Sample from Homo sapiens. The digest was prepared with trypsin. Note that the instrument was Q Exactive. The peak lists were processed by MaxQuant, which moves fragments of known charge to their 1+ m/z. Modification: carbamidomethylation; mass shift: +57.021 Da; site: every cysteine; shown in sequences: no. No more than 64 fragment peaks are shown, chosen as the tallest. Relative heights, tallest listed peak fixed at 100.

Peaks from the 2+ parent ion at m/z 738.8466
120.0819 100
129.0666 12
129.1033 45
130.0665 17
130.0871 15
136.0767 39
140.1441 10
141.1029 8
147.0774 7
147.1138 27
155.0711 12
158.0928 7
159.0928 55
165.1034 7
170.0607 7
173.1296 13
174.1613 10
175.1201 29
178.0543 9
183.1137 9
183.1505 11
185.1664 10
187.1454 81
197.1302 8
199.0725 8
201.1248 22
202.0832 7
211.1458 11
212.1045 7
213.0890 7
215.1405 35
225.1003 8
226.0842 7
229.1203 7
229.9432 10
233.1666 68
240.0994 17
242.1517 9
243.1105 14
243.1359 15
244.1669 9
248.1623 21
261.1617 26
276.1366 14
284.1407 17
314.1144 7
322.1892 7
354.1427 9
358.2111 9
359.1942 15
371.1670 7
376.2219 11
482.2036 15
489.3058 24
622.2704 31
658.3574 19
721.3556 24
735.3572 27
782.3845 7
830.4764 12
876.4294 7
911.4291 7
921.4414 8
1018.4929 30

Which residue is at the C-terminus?
K, lysine.

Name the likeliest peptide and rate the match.
TLEDPWIGSESDK
Estimated confidence: 99%

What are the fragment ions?
y1 +K at 147.1138 | y6 at 622.2704 | y7 +I at 735.3572 | y8 +W at 921.4414 | y9 +P at 1018.4929 | b2 +TL at 215.1405 | y1-H2O at 129.1033 | y1-NH3 at 130.0871 | b2-H2O at 197.1302 | a2 at 187.1454 | imm. W at 159.0928

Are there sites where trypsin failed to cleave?
Missed sites: 0.

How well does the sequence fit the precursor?
By calculation the m/z is 738.8463, which means an error of +0.4 ppm.

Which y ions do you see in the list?
y1, y6, y7, y8 and y9.